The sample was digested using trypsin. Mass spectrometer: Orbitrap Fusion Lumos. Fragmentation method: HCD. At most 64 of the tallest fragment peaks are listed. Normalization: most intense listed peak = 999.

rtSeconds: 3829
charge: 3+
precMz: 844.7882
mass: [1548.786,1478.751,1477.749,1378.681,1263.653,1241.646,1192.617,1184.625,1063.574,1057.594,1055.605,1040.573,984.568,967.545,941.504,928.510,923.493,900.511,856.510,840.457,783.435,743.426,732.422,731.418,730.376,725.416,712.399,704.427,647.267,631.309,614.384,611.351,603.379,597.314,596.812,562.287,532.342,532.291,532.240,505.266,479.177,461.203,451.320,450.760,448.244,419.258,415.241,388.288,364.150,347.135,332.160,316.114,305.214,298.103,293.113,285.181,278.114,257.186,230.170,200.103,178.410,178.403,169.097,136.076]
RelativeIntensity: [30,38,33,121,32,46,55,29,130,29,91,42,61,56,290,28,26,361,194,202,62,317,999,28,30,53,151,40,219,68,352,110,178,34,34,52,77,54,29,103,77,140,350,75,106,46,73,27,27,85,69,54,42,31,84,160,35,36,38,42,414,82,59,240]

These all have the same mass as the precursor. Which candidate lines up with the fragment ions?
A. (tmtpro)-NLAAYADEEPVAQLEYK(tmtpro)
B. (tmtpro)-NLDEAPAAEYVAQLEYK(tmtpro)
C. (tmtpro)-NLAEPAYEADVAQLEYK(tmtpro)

C = (tmtpro)-NLAEPAYEADVAQLEYK(tmtpro).

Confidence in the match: 0.99
Annotated peaks:
ion	m/z
Imm-Y	136.076
internal-PA	169.097
internal-AQ	200.103
internal-YE	293.113
internal-EAD-H2O	298.103
whole tag	305.214
internal-EAD	316.114
internal-PAY	332.160
internal-AYE	364.150
b1	419.258
y1	451.320
internal-EPAY	461.203
internal-YEAD	479.177
internal-PAYEA	532.240
b2	532.342
b3	603.379
y2	614.384
internal-PAYEAD	647.267
a4	704.427
y3-H2O	725.416
b4	732.422
y3	743.426
y4	856.510
b6	900.511
y5-NH3	967.545
y5	984.568
y6	1055.605
b7	1063.574
b8	1192.617
b9	1263.653
b10	1378.681
b11	1477.749
b11 isotope	1478.751
b12	1548.786